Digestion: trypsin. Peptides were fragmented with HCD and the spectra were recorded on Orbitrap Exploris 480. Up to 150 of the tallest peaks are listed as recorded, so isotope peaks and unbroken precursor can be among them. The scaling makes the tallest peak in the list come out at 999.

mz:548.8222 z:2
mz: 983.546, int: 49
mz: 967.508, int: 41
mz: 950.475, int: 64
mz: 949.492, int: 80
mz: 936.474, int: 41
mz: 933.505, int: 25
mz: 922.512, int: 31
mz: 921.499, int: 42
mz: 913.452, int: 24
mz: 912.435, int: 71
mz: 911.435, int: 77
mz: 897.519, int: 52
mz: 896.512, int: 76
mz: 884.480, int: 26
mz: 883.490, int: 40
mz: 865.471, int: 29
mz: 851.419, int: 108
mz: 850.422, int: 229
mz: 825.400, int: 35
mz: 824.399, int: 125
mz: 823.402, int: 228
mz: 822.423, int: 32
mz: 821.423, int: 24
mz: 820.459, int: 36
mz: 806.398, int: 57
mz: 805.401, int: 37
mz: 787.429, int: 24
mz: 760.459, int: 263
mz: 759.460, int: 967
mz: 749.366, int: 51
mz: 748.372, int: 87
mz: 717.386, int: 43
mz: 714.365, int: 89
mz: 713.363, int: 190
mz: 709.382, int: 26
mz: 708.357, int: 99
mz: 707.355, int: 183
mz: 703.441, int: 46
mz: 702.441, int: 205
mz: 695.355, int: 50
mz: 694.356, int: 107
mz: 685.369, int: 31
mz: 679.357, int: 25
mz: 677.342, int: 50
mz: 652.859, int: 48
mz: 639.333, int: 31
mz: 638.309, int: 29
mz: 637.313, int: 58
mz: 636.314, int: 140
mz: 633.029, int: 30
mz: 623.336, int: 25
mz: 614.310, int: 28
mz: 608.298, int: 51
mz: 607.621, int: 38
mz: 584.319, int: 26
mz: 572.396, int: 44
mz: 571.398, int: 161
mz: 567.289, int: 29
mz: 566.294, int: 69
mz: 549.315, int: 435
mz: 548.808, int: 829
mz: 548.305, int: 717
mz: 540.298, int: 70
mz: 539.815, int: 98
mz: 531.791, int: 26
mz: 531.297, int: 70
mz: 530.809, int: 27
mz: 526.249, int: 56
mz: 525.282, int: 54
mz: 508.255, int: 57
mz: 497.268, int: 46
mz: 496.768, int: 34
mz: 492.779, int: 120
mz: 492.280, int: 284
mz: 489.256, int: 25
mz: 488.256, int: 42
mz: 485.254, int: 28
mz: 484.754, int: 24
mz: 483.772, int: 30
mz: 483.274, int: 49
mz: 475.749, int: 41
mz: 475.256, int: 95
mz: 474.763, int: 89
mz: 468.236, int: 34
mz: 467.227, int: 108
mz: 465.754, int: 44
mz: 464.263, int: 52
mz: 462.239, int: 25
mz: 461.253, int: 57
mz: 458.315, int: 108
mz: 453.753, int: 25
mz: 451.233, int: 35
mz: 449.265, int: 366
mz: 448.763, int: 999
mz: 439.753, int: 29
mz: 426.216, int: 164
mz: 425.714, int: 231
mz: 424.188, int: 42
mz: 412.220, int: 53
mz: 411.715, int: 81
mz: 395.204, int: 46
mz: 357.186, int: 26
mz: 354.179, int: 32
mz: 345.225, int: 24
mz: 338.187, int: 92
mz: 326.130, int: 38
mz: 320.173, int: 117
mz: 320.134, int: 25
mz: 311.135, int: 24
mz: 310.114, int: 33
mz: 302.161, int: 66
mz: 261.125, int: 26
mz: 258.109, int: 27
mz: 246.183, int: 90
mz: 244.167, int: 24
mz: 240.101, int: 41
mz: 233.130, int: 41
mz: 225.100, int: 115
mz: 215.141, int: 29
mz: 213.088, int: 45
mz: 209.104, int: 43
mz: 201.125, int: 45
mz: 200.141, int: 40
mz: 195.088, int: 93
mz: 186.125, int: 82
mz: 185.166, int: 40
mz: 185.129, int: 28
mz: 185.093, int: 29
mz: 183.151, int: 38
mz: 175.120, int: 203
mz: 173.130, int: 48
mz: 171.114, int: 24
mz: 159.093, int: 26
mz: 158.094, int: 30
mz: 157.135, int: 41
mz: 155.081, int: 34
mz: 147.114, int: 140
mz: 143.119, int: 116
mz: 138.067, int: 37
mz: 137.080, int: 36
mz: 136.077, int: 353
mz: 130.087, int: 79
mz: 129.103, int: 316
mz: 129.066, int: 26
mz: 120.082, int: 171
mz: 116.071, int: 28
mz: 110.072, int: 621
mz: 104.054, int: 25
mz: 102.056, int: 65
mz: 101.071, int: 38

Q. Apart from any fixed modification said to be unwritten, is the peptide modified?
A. No.

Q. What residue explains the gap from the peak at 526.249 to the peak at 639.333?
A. Subtraction gives 113.084, which matches the residue mass of leucine or isoleucine (L/I) (113.084).

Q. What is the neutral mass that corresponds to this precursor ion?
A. With 1.00728 as the proton mass, (m/z − 1.00728) × 2 = 1095.630 Da.

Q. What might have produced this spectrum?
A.
* LSHGMILAVR (high, 99%)

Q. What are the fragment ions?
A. 104.054 imm(M) | 110.072 imm(H) | 143.119 internal AV-CO | 157.135 internal LA-CO | 158.094 y1-NH3 | 171.114 internal AV | 173.130 a2 | 175.120 y1 | 185.129 internal LA | 195.088 internal HG | 201.125 b2 | 225.100 internal SH | 320.173 b6++ | 326.130 internal HGM | 338.187 b3 | 345.225 y3 | 395.204 b4 | 448.763 y8++ | 449.265 y8++ isotope | 458.315 y4 | 483.274 y9-H2O++ | 483.772 y9-H2O++ isotope | 492.280 y9++ | 492.779 y9++ isotope | 526.249 b5 | 539.815 precursor-H2O++ | 571.398 y5 | 572.396 y5 isotope | 639.333 b6 | 702.441 y6 | 703.441 y6 isotope | 759.460 y7 | 760.459 y7 isotope | 896.512 y8 | 897.519 y8 isotope | 983.546 y9

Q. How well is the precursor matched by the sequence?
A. Expected m/z 548.8184; deviation +6.9 ppm.

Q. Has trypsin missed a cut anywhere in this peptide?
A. It has none.

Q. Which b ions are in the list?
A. b2, b3, b4, b5 and b6.

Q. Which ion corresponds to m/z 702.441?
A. m/z 702.441 is assigned as y6, that is, the last 6 residues (MILAVR), charge 1+.